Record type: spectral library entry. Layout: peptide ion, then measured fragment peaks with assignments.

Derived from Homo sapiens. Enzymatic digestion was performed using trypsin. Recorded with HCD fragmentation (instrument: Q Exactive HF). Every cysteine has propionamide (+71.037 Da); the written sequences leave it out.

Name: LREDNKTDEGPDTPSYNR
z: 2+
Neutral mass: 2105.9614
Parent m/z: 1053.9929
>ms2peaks
737.3575, 1.00 "y(6)"
1370.6210, 0.89 "b(12)"
1045.4788, 0.85 "parent-NH3++"
972.4742, 0.72 "b(8)"
1135.5031, 0.50 "y(10)"
1044.9813, 0.45 "parent-H2O++"
514.2635, 0.32 "b(4)"
1006.4533, 0.25 "y(9)"
1593.7211, 0.23 "y(14)"
1031.9781, 0.18
1036.4657, 0.15
1101.5203, 0.15 "b(9)"
932.4599, 0.14
949.4681, 0.14
990.4890, 0.13
175.1192, 0.12 "y(1)"
636.3085, 0.09 "y(5)"
303.4015, 0.08
693.3258, 0.08
1117.4955, 0.06 "y(10)-H2O"
1023.9687, 0.06
1351.5751, 0.05 "y(12)"
1837.8048, 0.05 "y(16)"
253.1668, 0.05 "b(2)-NH3"
1158.5366, 0.05 "b(10)"
756.3972, 0.05 "b(6)"
628.3057, 0.05 "b(5)"
898.4464, 0.04
1932.8563, 0.04 "b(17)"
988.4648, 0.04
720.3301, 0.04 "y(6)-NH3"
1250.5437, 0.04 "y(11)"
1353.6016, 0.04 "b(12)-NH3"
1471.6649, 0.04 "b(13)"
1576.6818, 0.04 "y(14)-NH3"
1019.4525, 0.04
1838.7794, 0.04
1018.4816, 0.03
1065.7014, 0.03
1010.4630, 0.03
399.2339, 0.03 "b(3)"
1251.5256, 0.03
915.5947, 0.03
205.4793, 0.03
270.1925, 0.03 "b(2)"
205.4617, 0.03
1709.7760, 0.03
1708.7198, 0.03 "y(15)"
719.3510, 0.03 "y(6)-H2O"
912.5516, 0.03
1015.4597, 0.03
1067.5778, 0.03
757.4181, 0.03
506.1206, 0.03
1027.4844, 0.03
1005.9814, 0.03
955.4598, 0.02 "b(8)-NH3"
205.4440, 0.02
938.4361, 0.02
941.3649, 0.02
204.0861, 0.02
659.3201, 0.02
920.5061, 0.02
452.2213, 0.02 "y(3)"
Probability correct: 0.99

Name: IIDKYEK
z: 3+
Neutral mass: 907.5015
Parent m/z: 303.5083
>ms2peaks
86.0969, 1.00 "L/I immonium"
84.0813, 0.16 "K-NH3 immonium"
129.1024, 0.15 "y(1)-H2O"
147.1129, 0.15 "y(1)"
120.0810, 0.14
175.1191, 0.13
682.3409, 0.11 "y(5)"
70.0658, 0.10
72.0815, 0.10
130.0865, 0.08 "y(1)-NH3"
439.2193, 0.06 "y(3)"
69.0706, 0.06
278.1540, 0.05
84.0449, 0.05 "E-H2O immonium"
398.2162, 0.05 "y(6)++"
341.6747, 0.05 "y(5)++"
136.0757, 0.04 "Y immonium"
567.3149, 0.04 "y(4)"
459.2476, 0.04
286.1504, 0.03
199.1814, 0.03 "a(2)"
104.0534, 0.03
110.0716, 0.03
187.1081, 0.03
312.1802, 0.03
201.1235, 0.03 "ID-CO internal"
328.2101, 0.03
258.1468, 0.02 "y(2)-H2O"
203.1186, 0.02
74.0607, 0.02 "y(1)++"
276.1552, 0.02 "y(2)"
208.6526, 0.02
102.0554, 0.02 "E immonium"
226.1191, 0.02
173.1285, 0.02
101.0715, 0.02
111.1171, 0.02
244.1293, 0.02 "DK internal"
531.3248, 0.02
284.1614, 0.02 "y(4)++"
275.6467, 0.02 "y(4)-NH3++"
536.2334, 0.02 "DKYE internal"
288.2022, 0.02
88.0398, 0.02 "D immonium"
171.0762, 0.01
407.1911, 0.01 "DKY internal"
287.1367, 0.01
664.3237, 0.01
343.2068, 0.01
129.0660, 0.01
112.0870, 0.01
229.1182, 0.01 "ID internal"
101.1076, 0.01 "K immonium"
319.1111, 0.01
267.1504, 0.01
129.9583, 0.01
230.1255, 0.01
70.0294, 0.01
187.1435, 0.01
460.2448, 0.01
133.0431, 0.01
205.4632, 0.01
361.1964, 0.01
404.2327, 0.01
Probability correct: 0.99